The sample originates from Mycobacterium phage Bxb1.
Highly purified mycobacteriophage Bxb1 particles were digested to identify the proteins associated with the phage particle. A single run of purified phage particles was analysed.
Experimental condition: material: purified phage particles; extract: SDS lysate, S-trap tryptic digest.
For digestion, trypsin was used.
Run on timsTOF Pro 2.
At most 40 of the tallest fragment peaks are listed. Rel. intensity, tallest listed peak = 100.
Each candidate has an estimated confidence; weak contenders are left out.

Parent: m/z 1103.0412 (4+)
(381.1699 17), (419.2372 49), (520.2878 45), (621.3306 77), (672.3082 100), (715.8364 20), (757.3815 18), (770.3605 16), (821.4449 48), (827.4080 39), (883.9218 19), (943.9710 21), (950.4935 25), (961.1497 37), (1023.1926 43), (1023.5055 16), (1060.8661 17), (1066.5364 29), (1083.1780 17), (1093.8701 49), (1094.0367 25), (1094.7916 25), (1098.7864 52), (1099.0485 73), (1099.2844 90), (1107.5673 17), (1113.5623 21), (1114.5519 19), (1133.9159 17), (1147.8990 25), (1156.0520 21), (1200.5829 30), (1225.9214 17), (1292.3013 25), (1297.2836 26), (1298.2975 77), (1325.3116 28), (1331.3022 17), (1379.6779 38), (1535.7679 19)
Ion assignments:
419.2372: y3
520.2878: y4
621.3306: y5
672.3082: b11^2
715.8364: y12^2
770.3605: b13^2
821.4449: y7
883.9218: b15^2
943.9710: y16^2
950.4935: y8
1098.7864: precursor-NH3^4
1099.0485: y19-NH3^2
1107.5673: y19^2
1113.5623: y9
1200.5829: y21^2
1225.9214: b33^3
1297.2836: b35^3
Assignment: W[+31.9898]THTLLDDTVEPVLNGSVDANGRPLFVESTYESLTTPFR, 30%